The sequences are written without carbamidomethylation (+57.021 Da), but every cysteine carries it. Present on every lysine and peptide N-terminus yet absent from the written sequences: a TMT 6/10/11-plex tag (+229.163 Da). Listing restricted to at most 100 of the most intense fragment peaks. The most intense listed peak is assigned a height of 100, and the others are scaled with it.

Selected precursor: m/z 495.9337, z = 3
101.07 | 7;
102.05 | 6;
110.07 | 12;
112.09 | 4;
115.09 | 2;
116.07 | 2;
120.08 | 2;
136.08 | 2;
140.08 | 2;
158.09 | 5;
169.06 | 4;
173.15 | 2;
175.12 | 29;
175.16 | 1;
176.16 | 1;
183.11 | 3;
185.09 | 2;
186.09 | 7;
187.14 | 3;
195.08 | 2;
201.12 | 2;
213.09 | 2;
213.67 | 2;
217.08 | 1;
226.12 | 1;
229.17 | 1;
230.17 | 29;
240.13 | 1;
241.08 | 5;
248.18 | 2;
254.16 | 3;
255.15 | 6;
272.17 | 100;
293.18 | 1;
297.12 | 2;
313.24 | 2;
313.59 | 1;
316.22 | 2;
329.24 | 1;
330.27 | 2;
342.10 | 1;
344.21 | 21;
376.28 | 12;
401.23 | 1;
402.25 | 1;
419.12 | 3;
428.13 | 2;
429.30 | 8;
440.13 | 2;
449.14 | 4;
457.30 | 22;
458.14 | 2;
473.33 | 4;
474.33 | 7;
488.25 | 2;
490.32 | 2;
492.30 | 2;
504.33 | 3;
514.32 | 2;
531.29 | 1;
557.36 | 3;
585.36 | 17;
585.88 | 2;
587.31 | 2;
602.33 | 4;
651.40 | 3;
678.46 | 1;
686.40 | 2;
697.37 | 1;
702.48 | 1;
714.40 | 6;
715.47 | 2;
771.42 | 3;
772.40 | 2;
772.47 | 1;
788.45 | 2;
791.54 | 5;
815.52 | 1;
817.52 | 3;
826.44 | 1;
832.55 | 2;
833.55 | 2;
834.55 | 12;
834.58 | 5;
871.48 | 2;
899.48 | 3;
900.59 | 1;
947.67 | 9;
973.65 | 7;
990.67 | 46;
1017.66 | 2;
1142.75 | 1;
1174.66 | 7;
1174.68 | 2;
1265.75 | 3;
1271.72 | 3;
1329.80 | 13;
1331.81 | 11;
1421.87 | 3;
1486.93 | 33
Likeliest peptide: NLQEGQVTDPR
Confidence: very high
PTMs: only the fixed ones | Chemical formula: C59[13C]4H105N18[15N]O22 | Calculated mass: 1484.7786 Da | Precursor error: +0.4 ppm | Explained intensity: 47% | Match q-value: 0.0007 | Protein match: CCR4-NOT transcription complex subunit 9 (CNOT9, Q92600) | Residues: 282-292 | Stretches of unproven order: T8-D9
Ions assigned: 101.07: immonium Q, 102.05: immonium E, 112.09: immonium R-NH3, 158.09: y1-NH3, 175.12: y1, 230.17: intact tag, 254.16: y2-H2O, 255.15: y2-NH3, 272.17: y2, 316.22: a1, 344.21: b1, 429.30: a2, 457.30: b2, 488.25: y4, 557.36: a3, 585.36: b3, 587.31: y5, 686.40: a4, 697.37: b4-NH3, 714.40: b4, 771.42: b5, 871.48: a6, 899.48: b6

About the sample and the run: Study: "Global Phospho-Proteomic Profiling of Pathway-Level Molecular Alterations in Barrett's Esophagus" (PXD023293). The sample originates from Homo sapiens. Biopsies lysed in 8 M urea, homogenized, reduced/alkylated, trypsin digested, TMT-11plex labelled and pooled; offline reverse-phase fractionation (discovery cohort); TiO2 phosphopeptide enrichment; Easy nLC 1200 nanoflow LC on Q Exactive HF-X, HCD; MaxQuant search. The sample: material: esophageal biopsy; multiplexed: Barrett's esophagus, paired adjacent normal and non-Barrett's control biopsies. Proteins were proteolysed with trypsin. Acquisition was done on Q Exactive HF-X. Fragments with a clear isotope pattern were recalculated as singly charged ions.